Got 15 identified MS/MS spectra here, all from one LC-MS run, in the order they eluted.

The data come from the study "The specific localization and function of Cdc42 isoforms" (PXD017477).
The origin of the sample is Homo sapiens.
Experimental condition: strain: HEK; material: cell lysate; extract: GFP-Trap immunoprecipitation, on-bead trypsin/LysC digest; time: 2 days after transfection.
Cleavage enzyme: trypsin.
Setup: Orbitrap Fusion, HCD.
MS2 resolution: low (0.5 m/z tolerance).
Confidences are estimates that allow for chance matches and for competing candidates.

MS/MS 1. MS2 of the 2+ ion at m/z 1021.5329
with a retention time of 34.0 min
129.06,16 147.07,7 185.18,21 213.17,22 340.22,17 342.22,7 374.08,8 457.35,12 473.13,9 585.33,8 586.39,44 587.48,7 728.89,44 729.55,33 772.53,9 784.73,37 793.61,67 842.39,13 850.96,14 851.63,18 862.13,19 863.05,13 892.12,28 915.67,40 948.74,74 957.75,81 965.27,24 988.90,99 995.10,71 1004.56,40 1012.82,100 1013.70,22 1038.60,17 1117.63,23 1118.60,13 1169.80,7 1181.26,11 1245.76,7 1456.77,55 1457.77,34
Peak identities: 1012.82 p-H2O++, 948.74 b17++, 793.61 y14++, 1456.77 y13, 586.39 y5, 728.89 y13++ or b13++, 915.67 y16++, 1004.56 y9, 1457.77 y13 isotope, 892.12 b16++, 965.27 y17++, 1117.63 y10, 213.17 b2, 185.18 a2, 1038.60 b9, 129.06 y1-H2O, 850.96 y15++, 1118.60 y10 isotope, 457.35 b4, 772.53 y7, 1245.76 y11, 342.22 b3, 587.48 y5 isotope, 147.07 y1
Likeliest peptide: IVEDEPNKICEADRVAIK (0.90)

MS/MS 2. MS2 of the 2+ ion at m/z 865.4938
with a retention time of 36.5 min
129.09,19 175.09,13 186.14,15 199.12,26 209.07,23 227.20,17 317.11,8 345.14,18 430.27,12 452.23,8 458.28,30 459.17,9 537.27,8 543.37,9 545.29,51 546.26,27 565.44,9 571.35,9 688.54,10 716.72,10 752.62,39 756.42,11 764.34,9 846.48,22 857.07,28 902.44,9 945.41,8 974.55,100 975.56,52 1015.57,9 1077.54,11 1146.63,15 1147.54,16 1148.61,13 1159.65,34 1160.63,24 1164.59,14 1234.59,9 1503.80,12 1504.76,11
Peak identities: 974.55 y8, 975.56 y8 isotope, 752.62 y14++, 1159.65 y10, 458.28 b5, 199.12 a2, 1160.63 y10 isotope, 209.07 b2-H2O, 129.09 y1-H2O, 227.20 b2, 1503.80 y14, 430.27 a5, 1504.76 y14 isotope, 756.42 b8, 688.54 y12++, 459.17 b5 isotope, 571.35 b6, 543.37 a6, 764.34 y6
Likeliest peptide: LIAGCIGKPLGEQFRK (0.90)

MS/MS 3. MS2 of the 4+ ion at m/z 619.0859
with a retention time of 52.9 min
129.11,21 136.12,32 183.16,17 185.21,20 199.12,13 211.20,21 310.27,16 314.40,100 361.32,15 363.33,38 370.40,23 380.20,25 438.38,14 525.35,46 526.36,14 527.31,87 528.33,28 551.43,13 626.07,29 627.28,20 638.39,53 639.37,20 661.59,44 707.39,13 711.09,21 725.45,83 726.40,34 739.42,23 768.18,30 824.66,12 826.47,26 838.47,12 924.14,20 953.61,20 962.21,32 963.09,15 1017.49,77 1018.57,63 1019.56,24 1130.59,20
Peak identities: 314.40 y5++, 527.31 b10++, 661.59 y11++, 962.21 y17++, 768.18 y13++, 626.07 y10++, 826.47 b8, 711.09 y12++, 129.11 y1-H2O, 924.14 b17++, 438.38 b4, 551.43 b5, 838.47 y7-NH3, 824.66 y14++
Likeliest peptide: KPLVLCGDLNVAHEEIDLRNPK (0.90)

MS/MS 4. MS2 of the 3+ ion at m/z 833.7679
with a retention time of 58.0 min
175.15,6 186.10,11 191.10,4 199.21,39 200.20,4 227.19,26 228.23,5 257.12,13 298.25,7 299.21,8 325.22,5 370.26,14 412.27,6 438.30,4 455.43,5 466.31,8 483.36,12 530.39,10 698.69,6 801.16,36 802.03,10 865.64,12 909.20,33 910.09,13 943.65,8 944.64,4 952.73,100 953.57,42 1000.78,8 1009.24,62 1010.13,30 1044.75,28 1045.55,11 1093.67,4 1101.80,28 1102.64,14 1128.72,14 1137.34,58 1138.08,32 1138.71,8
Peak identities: 952.73 y17++, 1009.24 y18++, 1137.34 y21++, 199.21 a2, 801.16 y14++, 909.20 y16++, 1044.75 y19++, 1101.80 y20++, 227.19 b2, 483.36 b5, 865.64 y15++, 530.39 y4, 466.31 b5-NH3, 943.65 y17-H2O++, 298.25 b3, 175.15 y1, 412.27 b4, 455.43 a5
Likeliest peptide: IIANALSSEPACLAEIEEDKARR (0.90)

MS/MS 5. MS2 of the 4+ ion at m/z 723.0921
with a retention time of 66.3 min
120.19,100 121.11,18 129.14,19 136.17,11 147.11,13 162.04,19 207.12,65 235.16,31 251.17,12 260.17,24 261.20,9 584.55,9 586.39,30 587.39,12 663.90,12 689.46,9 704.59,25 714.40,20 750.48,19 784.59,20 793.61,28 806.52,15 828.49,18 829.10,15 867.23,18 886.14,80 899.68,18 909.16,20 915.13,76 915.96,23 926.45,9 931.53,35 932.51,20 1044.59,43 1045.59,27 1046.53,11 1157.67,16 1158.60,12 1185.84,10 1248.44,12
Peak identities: 120.19 F immonium, 886.14 y23+++, 915.13 y24+++ or b24+++, 207.12 a2, 1044.59 y9, 931.53 y8, 235.16 b2, 1045.59 y9 isotope, 704.59 y12++, 260.17 y2, 784.59 y7, 714.40 y18+++, 932.51 y8 isotope, 129.14 y1-H2O, 750.48 b7, 828.49 y21+++ or b22-H2O+++, 867.23 b15++ or y22+++, 1157.67 y10, 147.11 y1, 1158.60 y10 isotope, 1185.84 y20++
Likeliest peptide: FSGDLDDQTCREDLHILFSNHGEIK (0.90)

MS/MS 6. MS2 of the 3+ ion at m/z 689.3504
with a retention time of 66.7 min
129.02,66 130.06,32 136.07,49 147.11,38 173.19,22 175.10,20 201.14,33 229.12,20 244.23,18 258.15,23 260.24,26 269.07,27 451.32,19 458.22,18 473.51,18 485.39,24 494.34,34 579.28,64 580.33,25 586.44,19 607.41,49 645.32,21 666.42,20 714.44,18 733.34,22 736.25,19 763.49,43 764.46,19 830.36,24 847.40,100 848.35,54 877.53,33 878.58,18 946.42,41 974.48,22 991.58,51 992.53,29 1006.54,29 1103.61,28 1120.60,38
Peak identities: 847.40 b8, 129.02 y1-H2O, 579.28 b5, 848.35 b8 isotope, 991.58 y9, 607.41 y5, 763.49 y7, 946.42 b9, 147.11 y1, 1120.60 y10, 494.34 y4, 877.53 y8, 992.53 y9 isotope, 1103.61 y10-NH3, 260.24 y2, 580.33 b5 isotope, 830.36 b16++ or b8-NH3, 733.34 b7, 586.44 b11-H2O++, 764.46 y7 isotope, 878.58 y8 isotope
Likeliest peptide: KAFCEPGNVENNGVLSFIK (0.90)

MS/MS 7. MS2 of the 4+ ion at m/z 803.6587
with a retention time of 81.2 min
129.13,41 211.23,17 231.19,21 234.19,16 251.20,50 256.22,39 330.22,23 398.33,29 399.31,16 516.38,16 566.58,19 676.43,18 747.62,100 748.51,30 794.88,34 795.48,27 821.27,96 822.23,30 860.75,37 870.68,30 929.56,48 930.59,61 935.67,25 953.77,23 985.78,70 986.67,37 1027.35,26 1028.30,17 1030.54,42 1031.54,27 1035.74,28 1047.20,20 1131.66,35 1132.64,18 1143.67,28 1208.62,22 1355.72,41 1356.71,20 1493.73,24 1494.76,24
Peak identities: 821.27 y13++, 985.78 y16++, 929.56 y7-NH3, 1030.54 b11, 870.68 y14++, 1143.67 b12, 1031.54 b11 isotope, 1493.73 y12, 1494.76 y12 isotope
Likeliest peptide: KLTAGEACAQGLVTEVFPDSTFQKEVWTR (0.90)

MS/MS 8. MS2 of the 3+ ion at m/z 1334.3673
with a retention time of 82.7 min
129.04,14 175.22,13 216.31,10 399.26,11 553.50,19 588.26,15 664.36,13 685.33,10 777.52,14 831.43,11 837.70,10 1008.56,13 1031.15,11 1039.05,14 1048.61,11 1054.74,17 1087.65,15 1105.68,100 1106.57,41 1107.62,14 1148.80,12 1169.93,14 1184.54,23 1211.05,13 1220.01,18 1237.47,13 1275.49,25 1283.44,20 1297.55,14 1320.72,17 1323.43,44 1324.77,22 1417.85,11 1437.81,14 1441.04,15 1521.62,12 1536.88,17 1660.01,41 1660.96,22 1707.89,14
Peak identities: 1105.68 y10, 1323.43 y12, 1106.57 y10 isotope, 1184.54 b20++, 1283.44 b22++, 1536.88 b27-H2O++, 1087.65 y10-H2O, 777.52 b6, 664.36 b5, 175.22 y1, 1008.56 y9, 1148.80 b9, 399.26 y3, 1031.15 b27+++, 685.33 y6
Likeliest peptide: HYLHIIENKPLYPVIYDSNGVVLSMPPIINGDHSR (0.90)
Modifications: none
Formula: C183H282N48O51S
Monoisotopic mass: 4000.0669 Da

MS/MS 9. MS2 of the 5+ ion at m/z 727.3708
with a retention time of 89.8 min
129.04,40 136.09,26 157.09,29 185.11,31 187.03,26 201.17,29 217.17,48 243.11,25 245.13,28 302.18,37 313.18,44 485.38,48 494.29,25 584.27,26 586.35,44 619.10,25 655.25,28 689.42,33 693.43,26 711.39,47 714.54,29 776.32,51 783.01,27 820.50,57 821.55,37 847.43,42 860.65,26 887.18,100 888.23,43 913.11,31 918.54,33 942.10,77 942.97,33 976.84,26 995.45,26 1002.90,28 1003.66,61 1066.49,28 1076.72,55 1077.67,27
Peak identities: 887.18 y14++, 942.10 y24+++, 1076.72 y17++, 711.39 b7, 313.18 b3, 129.04 y1-H2O, 185.11 b2, 157.09 a2, 1002.90 y16++, 584.27 a6, 860.65 y22+++ or y7, 693.43 b7-H2O
Likeliest peptide: LAQIEGVVPFGANNAFTMPLHMTFWGKEENRK (0.90)
Modifications: none
Formula: C165H250N44O45S2
Monoisotopic mass: 3631.8068 Da

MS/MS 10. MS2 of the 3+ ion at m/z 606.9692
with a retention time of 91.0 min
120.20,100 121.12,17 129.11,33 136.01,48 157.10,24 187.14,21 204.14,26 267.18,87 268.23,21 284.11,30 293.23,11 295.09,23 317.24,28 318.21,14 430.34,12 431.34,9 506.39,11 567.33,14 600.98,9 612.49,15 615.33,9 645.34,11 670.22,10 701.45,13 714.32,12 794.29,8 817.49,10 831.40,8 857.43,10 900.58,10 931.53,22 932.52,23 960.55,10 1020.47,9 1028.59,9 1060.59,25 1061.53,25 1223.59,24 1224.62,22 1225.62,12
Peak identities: 120.20 F immonium, 267.18 a2, 136.01 Y immonium, 129.11 y1-H2O, 284.11 y5++, 317.24 y3, 204.14 y2, 1060.59 y9, 1223.59 y10, 295.09 b2, 931.53 y8, 1224.62 y10 isotope, 187.14 y2-NH3, 612.49 y10++, 567.33 y5, 430.34 y4, 714.32 y6, 817.49 y7, 600.98 p-H2O+++
Likeliest peptide: FFSTLYENCFHILGK (0.90)

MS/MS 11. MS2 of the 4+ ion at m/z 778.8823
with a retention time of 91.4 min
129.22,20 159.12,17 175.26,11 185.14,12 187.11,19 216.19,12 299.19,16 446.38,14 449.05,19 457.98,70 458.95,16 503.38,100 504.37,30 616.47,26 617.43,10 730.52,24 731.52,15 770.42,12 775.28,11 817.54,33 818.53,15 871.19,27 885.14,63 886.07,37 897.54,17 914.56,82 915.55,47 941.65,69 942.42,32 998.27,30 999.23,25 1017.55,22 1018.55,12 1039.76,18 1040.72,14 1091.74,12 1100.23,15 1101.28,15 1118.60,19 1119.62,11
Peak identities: 503.38 y5, 914.56 y9, 457.98 y9++, 941.65 b15++, 885.14 b14++, 915.55 y9 isotope, 817.54 y8, 998.27 b16++, 504.37 y5 isotope, 871.19 b22+++, 616.47 y6, 730.52 y7, 1017.55 y10, 1118.60 y11, 1039.76 b17-H2O++, 897.54 y9-NH3, 159.12 W immonium, 1100.23 b18++, 818.53 y8 isotope, 446.38 y4, 770.42 b6, 216.19 b2, 1018.55 y10 isotope, 1119.62 y11 isotope, 175.26 y1, 617.43 y6 isotope
Likeliest peptide: SKDYEFMWNPHLGYILTCPSNLGTGLR (0.90)

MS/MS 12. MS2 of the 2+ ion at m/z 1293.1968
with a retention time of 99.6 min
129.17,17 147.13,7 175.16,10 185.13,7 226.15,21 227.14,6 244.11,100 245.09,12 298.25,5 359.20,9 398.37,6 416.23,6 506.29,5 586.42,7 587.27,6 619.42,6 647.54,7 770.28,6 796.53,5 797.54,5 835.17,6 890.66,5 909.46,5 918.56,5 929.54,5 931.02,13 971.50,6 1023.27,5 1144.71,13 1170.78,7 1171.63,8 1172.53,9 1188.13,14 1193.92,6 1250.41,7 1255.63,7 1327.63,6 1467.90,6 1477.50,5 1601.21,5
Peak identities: 244.11 y2, 226.15 y2-H2O, 129.17 y1-H2O, 1144.71 y21++, 931.02 y17++, 359.20 y3, 1171.63 b22++, 185.13 b2, 147.13 y1, 619.42 y5, 971.50 y9-H2O, 1467.90 b14, 298.25 b3, 890.66 y8, 796.53 b8
Likeliest peptide: LALPQSDASLLSRDEVASLLFDPK (0.90)
Modifications: none
Formula: C115H189N29O38
Monoisotopic mass: 2584.3748 Da

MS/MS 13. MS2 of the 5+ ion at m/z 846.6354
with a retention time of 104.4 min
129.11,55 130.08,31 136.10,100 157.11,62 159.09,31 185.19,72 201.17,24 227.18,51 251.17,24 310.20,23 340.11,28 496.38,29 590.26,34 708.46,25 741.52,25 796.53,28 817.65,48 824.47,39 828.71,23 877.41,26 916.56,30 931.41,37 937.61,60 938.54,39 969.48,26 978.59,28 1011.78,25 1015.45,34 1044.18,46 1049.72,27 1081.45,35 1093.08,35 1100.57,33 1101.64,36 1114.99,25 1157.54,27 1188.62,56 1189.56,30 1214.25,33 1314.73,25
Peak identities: 136.10 Y immonium, 185.19 b2, 157.11 a2, 937.61 b9, 1188.62 y9, 129.11 y1-H2O, 1044.18 y26+++, 824.47 b8, 938.54 b9 isotope, 1093.08 y18++, 1214.25 y20++, 1100.57 b10, 159.09 W immonium, 1189.56 y9 isotope, 496.38 y3, 796.53 a8, 978.59 y7, 1157.54 y19++, 1049.72 y17++, 1011.78 y25+++, 310.20 y2
Likeliest peptide: ALVAFHQGIYPELYSILESHSFESANHPLLQQLWYK (0.90)
Modifications: none
Formula: C200H290N48O54
Monoisotopic mass: 4228.1422 Da

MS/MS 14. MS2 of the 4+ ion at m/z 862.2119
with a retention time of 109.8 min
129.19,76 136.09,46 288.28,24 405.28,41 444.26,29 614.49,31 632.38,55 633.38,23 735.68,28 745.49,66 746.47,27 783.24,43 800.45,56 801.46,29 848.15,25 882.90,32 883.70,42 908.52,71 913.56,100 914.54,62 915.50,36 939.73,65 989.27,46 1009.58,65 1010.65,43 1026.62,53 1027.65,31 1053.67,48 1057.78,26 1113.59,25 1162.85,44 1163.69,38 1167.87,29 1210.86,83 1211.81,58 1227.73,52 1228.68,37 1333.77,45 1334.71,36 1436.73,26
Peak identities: 913.56 b8, 1210.86 y23++, 129.19 y1-H2O, 908.52 y8, 745.49 y7, 939.73 y17++, 1009.58 y9, 914.54 b8 isotope, 800.45 b7, 632.38 y6, 1026.62 b9, 1227.73 b12, 1053.67 y19++, 989.27 y18++, 136.09 Y immonium, 1333.77 y12, 1162.85 b22++, 1010.65 y9 isotope, 405.28 y4, 1228.68 b12 isotope, 1334.71 y12 isotope, 882.90 y16++ or y25+++, 614.49 b12++, 1027.65 b9 isotope, 801.46 b7 isotope, 735.68 b14++, 746.47 y7 isotope, 1436.73 y13, 1113.59 b10, 633.38 y6 isotope
Likeliest peptide: KLELSDNIISGGLEVLAEKCPNLTYLNLSGNK (0.90)

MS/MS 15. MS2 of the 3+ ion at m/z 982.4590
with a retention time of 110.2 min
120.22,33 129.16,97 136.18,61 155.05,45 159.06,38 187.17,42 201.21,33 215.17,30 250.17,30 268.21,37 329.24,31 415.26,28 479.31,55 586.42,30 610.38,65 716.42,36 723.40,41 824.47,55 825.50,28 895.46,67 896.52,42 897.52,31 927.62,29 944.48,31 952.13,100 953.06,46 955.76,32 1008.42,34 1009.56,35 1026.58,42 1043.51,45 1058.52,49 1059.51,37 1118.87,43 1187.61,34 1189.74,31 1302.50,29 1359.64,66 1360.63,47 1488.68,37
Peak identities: 952.13 y17++, 129.16 y1-H2O, 895.46 y8, 1359.64 y12, 610.38 y5, 136.18 Y immonium, 824.47 y7, 479.31 y4, 1058.52 y9, 1360.63 y12 isotope, 1043.51 b10, 896.52 y8 isotope, 723.40 y6, 1059.51 y9 isotope, 1488.68 y13, 1187.61 y10, 120.22 F immonium, 944.48 b9 or b18++, 250.17 y2, 1302.50 y11, 825.50 y7 isotope
Likeliest peptide: MNTLLANGEVPGLFEGDEYATLMTQCK (0.90)